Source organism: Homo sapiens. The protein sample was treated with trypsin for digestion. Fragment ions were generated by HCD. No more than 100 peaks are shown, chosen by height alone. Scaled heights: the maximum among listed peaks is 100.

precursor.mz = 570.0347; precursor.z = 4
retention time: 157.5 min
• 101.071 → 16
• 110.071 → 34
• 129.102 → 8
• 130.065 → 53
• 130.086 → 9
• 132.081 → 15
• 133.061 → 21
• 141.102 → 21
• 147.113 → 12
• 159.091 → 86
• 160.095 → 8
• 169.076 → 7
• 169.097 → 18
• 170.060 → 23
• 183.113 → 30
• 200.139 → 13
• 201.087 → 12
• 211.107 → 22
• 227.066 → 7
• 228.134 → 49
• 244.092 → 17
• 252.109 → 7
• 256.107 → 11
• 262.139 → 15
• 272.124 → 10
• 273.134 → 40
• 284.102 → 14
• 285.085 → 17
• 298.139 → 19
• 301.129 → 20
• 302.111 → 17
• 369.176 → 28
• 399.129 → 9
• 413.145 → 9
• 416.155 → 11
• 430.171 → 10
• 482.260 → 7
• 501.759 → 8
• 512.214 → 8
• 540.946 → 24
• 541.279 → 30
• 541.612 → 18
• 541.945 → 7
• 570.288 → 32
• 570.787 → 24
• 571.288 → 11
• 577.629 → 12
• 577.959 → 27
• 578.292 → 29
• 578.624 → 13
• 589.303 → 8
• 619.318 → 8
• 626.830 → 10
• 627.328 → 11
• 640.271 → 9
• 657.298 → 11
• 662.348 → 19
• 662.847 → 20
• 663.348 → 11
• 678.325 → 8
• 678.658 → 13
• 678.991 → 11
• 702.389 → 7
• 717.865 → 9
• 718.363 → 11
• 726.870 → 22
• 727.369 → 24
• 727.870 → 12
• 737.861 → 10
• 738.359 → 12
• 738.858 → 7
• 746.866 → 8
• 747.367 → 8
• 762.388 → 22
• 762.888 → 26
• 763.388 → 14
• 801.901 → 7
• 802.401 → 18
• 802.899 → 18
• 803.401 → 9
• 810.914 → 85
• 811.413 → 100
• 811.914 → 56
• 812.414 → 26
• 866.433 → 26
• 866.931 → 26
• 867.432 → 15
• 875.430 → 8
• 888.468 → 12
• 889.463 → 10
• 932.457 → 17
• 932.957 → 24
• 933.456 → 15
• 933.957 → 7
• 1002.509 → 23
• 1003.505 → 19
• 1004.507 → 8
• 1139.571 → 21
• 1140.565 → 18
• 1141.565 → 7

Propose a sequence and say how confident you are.
INWDQPAEAIHNWIRGNDK
Est. probability: 99%
Other candidates: none close

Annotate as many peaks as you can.
m/z 147.113: y1+
m/z 262.139: y2+
m/z 589.303: y5+
m/z 702.389: y6+
m/z 888.468: y7+
m/z 1002.509: y8+
m/z 501.759: y8++
m/z 1139.571: y9+
m/z 626.830: y10++
m/z 662.348: y11++
m/z 726.870: y12++
m/z 762.388: y13++
m/z 810.914: y14++
m/z 540.946: y14+++
m/z 932.457: y16++
m/z 228.134: b2+
m/z 657.298: b5+
m/z 129.102: y1-H2O+
m/z 130.086: y1-NH3+
m/z 717.865: y12-H2O++
m/z 718.363: y12-NH3++
m/z 802.401: y14-NH3++
m/z 866.433: y15-NH3++
m/z 211.107: b2-NH3+
m/z 512.214: b4-NH3+
m/z 640.271: b5-NH3+
m/z 200.139: a2+
m/z 141.102: PA-CO internal
m/z 169.097: PA internal
m/z 201.087: AE internal
m/z 244.092: DQ internal
m/z 252.109: HN internal
m/z 272.124: AEA internal
m/z 273.134: NW-CO internal
m/z 298.139: PAE internal
m/z 301.129: NW internal
m/z 302.111: WD internal
m/z 369.176: PAEA internal
m/z 416.155: NWD internal
m/z 430.171: WDQ internal
m/z 482.260: PAEAI internal
m/z 619.318: PAEAIH internal
m/z 101.071: Imm-Q
m/z 110.071: Imm-H
m/z 159.091: Imm-W
m/z 160.095: Imm-W isotope
m/z 541.279: y14+++ isotope
m/z 541.612: y14+++ 2nd isotope
m/z 541.945: y14+++ 3rd isotope
m/z 627.328: y10++ isotope
m/z 662.847: y11++ isotope
m/z 663.348: y11++ 2nd isotope
m/z 727.369: y12++ isotope
m/z 727.870: y12++ 2nd isotope
m/z 762.888: y13++ isotope
m/z 763.388: y13++ 2nd isotope
m/z 802.899: y14-NH3++ isotope
m/z 803.401: y14-NH3++ 2nd isotope
m/z 811.413: y14++ isotope
m/z 811.914: y14++ 2nd isotope
m/z 812.414: y14++ 3rd isotope
m/z 866.931: y15-NH3++ isotope
m/z 867.432: y15-NH3++ 2nd isotope
m/z 932.957: y16++ isotope
m/z 933.456: y16++ 2nd isotope
m/z 933.957: y16++ 3rd isotope
m/z 1003.505: y8+ isotope
m/z 1004.507: y8+ 2nd isotope
m/z 1140.565: y9+ isotope
m/z 1141.565: y9+ 2nd isotope

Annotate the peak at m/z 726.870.
For m/z 726.870, the assignment is y12++: the last 12 residues (EAIHNWIRGNDK), charge 2+.

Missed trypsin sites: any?
1, C-terminal to R15.